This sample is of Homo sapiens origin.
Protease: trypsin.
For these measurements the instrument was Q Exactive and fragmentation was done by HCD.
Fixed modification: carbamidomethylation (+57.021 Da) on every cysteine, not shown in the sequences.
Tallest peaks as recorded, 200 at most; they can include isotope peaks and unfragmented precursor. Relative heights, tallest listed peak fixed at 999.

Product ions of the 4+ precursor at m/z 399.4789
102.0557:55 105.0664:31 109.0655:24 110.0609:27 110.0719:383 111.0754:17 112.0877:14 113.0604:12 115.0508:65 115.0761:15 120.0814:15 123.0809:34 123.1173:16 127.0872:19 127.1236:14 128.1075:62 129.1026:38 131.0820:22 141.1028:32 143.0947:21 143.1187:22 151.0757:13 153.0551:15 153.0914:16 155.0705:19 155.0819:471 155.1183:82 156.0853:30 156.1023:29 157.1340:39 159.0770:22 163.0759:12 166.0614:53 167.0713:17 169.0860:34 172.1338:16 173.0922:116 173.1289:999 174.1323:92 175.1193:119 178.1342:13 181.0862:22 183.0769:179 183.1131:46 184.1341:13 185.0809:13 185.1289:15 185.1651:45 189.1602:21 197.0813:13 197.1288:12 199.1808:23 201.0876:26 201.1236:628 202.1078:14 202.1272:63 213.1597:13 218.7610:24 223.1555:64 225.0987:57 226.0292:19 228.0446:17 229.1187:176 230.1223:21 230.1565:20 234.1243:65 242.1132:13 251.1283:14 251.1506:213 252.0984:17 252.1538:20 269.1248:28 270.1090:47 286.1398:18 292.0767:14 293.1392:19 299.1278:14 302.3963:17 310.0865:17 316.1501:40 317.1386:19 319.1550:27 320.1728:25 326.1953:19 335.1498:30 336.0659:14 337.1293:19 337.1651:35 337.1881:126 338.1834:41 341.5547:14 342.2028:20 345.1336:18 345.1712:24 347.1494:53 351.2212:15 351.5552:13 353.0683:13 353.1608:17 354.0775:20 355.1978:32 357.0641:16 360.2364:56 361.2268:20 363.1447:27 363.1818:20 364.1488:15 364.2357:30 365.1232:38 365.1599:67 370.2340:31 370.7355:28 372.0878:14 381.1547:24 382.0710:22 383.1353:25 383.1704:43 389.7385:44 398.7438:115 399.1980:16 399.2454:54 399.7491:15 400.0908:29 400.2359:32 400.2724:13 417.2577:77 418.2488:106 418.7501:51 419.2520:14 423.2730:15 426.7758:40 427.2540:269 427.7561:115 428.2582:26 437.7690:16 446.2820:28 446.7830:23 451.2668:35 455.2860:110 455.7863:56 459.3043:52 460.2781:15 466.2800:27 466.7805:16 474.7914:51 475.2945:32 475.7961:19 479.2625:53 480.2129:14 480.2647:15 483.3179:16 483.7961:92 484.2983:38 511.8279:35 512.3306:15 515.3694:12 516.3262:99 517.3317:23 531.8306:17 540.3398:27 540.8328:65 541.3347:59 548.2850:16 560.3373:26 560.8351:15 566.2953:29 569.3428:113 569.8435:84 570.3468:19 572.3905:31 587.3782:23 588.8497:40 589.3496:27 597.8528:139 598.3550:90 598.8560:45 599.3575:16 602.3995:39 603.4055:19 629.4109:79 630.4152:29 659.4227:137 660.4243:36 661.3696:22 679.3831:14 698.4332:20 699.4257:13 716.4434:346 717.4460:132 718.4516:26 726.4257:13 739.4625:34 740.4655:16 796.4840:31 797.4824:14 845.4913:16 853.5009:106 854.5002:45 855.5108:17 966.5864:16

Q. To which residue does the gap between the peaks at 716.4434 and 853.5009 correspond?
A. The distance between the peaks is 137.0575, which fits the residue mass of histidine (H), 137.0589.

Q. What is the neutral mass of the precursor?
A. 1593.886 Da, obtained as 4 × (m/z − 1.00728).

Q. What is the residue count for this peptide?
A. 13 residues in total.

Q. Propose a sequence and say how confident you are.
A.
#1 EASIDILHSIVK[+114.0429]R 99%

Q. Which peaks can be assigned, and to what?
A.
m/z 110.07: imm H
m/z 716.44: y5+
m/z 427.25: y6++
m/z 183.08: b2-H2O+
m/z 597.85: y9++
m/z 717.45: y5+ isotope
m/z 175.12: y1+
m/z 173.09: a2+
m/z 427.76: y6++ isotope
m/z 455.29: IDIL internal
m/z 418.25: y6-H2O++
m/z 853.50: y6+
m/z 516.33: y3+
m/z 483.80: y7++
m/z 598.36: y9++ isotope
m/z 629.41: y4+
m/z 417.26: y2+
m/z 102.06: a1+
m/z 399.25: y2-H2O+
m/z 479.26: DILH internal
m/z 474.79: y7-H2O++
m/z 418.75: y6-H2O++ isotope
m/z 270.11: b3-H2O+
m/z 598.86: y9++ 2nd isotope
m/z 854.50: y6+ isotope
m/z 338.18: LHS internal
m/z 316.15: SID internal
m/z 588.85: y9-H2O++
m/z 484.30: y7++ isotope
m/z 451.27: ILHS internal
m/z 475.29: y7-H2O++ isotope
m/z 364.24: ILH internal
m/z 630.42: y4+ isotope
m/z 589.35: y9-H2O++ isotope
m/z 540.34: y8++
m/z 201.09: b2+
m/z 428.26: y6++ 2nd isotope
m/z 718.45: y5+ 2nd isotope
m/z 320.17: LHS-H2O internal
m/z 517.33: y3+ isotope
m/z 698.43: y5-H2O+
m/z 342.20: IDI internal
m/z 475.80: y7-H2O++ 2nd isotope
m/z 531.83: y8-NH3++
m/z 855.51: y6+ 2nd isotope
m/z 111.08: imm H isotope
m/z 966.59: y7+
m/z 599.36: y9++ 3rd isotope
m/z 480.26: DILH internal isotope
m/z 112.09: imm R-NH3
m/z 419.25: y6-H2O++ 2nd isotope

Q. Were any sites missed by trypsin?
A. Missed cleavages: none.

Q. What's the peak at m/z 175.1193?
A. mz=175.1193; ion=y1+; description=the last residue (R), charge 1+